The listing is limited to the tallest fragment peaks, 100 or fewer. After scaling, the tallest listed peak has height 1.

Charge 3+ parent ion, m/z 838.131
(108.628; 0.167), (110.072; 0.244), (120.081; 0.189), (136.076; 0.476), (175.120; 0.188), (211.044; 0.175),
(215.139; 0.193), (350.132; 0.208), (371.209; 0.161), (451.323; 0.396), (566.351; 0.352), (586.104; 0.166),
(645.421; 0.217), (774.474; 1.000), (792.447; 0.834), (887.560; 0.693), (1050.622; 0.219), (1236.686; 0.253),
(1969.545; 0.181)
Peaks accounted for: 136.076 [imm Y]; 451.323 [y1]; 566.351 [y2]; 774.474 [b4]; 792.447 [y4]; 887.560 [b5]; 1050.622 [b6]; 1236.686 [b8]
Assignment: (+304.21)-LNLELYGELEELPEDK(+304.21)
Confidence: very high, 99%
Modified residues: a TMTpro tag on the N-terminus and a TMTpro tag on K16; Formula: C101[13C]14H184N20[15N]4O37; Bonds covered: 7 of 15; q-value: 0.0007; Organism: Mus musculus; Neutral mass: 2511.371 Da; Stretches of unproven order: L1-E4, G7-E8, L9-L12, P13-E14

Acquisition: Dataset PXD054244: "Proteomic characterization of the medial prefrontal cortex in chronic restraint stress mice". Source species: Mus musculus. Conditions of this sample: material: medial prefrontal cortex. Enzymatic digestion was performed using trypsin. Measured on Orbitrap Fusion Lumos.